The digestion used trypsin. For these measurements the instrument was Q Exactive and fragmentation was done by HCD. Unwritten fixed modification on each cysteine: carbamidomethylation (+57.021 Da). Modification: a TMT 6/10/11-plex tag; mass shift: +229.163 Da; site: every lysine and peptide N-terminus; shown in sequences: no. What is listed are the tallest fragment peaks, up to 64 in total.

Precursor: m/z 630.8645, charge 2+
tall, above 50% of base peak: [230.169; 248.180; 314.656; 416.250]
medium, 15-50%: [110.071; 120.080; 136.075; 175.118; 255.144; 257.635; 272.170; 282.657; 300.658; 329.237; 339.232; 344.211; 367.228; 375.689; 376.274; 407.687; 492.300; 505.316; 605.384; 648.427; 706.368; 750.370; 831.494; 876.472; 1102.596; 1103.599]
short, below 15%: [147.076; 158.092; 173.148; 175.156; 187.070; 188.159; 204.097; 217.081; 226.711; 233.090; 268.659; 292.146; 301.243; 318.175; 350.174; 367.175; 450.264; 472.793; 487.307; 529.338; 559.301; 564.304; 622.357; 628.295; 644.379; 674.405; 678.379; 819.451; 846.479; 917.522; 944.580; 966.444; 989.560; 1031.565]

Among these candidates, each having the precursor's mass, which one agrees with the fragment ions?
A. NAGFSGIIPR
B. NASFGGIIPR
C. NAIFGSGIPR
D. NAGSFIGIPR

D; NAGSFIGIPR.

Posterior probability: 99%
Assigned peaks: 120.080 imm(F), 158.092 y1-NH3, 175.118 y1, 230.169 cleaved tag, 255.144 y2-NH3, 272.170 y2, 344.211 b1, 559.301 b4, 678.379 a5, 706.368 b5, 819.451 b6, 846.479 y8, 876.472 b7, 917.522 y9, 989.560 b8